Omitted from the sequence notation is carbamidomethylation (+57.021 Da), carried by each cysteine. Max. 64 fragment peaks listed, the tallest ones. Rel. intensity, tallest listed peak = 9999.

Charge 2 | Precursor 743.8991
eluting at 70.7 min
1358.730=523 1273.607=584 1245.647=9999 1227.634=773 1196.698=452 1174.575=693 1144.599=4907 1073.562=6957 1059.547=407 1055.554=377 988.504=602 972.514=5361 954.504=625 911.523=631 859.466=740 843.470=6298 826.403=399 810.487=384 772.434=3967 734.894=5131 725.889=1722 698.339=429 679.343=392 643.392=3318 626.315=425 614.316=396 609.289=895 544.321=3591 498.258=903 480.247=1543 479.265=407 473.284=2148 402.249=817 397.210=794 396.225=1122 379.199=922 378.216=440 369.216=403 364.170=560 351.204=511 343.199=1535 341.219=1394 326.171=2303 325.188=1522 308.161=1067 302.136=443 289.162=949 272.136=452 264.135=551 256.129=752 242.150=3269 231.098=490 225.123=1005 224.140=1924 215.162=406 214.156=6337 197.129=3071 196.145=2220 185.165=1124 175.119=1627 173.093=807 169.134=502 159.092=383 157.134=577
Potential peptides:
1) QLTATEAEVAALNR [near certain, 99%]
Mods: none
Monoisotopic mass: 1485.7787 Da
Intensity explained: 77%
Backbone bonds with an ion: 13 of 13
Stretches of unproven order: none
What each peak is: 173.093 internal TA; 175.119 y1; 214.156 a2; 224.140 b2-H2O; 225.123 b2-NH3; 231.098 internal TE; 242.150 b2; 272.136 y2-NH3; 289.162 y2; 302.136 internal ATE; 325.188 b3-H2O; 326.171 b3-NH3; 343.199 b3; 396.225 b4-H2O; 397.210 b4-NH3; 402.249 y3; 473.284 y4; 498.258 b5-NH3; 544.321 y5; 614.316 y12-H2O²⁺; 626.315 b6-H2O; 643.392 y6; 698.339 b7-NH3; 734.894 p-H2O²⁺; 772.434 y7; 826.403 b8-H2O; 843.470 y8; 954.504 y9-H2O; 972.514 y9; 1055.554 y10-H2O; 1073.562 y10; 1144.599 y11; 1227.634 y12-H2O; 1245.647 y12; 1358.730 y13

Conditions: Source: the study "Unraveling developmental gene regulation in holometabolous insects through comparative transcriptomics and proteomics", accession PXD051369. Organism(s): Bombyx mori. Cleavage enzyme: trypsin. Fragmentation was carried out by HCD, with Orbitrap Exploris 480 as the instrument.